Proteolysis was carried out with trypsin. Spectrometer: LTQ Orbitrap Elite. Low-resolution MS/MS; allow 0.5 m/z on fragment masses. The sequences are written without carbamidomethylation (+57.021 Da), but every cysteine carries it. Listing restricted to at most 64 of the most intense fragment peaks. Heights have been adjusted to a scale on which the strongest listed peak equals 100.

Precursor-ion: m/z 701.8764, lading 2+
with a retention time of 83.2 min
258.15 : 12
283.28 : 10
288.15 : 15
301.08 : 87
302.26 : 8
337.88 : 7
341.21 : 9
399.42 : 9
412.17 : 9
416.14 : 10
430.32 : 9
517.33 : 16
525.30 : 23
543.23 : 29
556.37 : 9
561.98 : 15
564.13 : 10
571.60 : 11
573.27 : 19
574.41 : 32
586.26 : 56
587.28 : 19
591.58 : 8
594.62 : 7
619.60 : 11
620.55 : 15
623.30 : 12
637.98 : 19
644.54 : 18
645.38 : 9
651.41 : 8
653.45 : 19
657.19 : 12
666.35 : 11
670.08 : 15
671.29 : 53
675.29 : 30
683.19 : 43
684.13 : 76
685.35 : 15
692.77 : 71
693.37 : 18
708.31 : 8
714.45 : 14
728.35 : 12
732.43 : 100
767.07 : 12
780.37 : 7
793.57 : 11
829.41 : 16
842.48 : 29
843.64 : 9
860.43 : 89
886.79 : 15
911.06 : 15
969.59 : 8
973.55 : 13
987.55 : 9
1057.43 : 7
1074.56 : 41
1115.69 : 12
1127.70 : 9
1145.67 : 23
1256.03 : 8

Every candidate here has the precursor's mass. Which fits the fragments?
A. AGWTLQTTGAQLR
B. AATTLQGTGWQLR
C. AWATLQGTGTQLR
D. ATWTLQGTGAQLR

Answer C: AWATLQGTGTQLR.

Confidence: 99%
Interpreted peaks: 288.15: y2; 416.14: y3; 517.33: y4; 574.41: y5; 675.29: y6; 732.43: y7; 860.43: y8; 973.55: y9; 1074.56: y10; 1145.67: y11; 573.27: y11^2; 666.35: y12^2; 258.15: b2; 430.32: b4; 543.23: b5; 671.29: b6; 728.35: b7; 829.41: b8; 987.55: b10; 842.48: y8-18; 1057.43: y10-17; 412.17: b4-18; 525.30: b5-18; 301.08: a3; 692.77: precursor-18^2; 843.64: y8-18 13C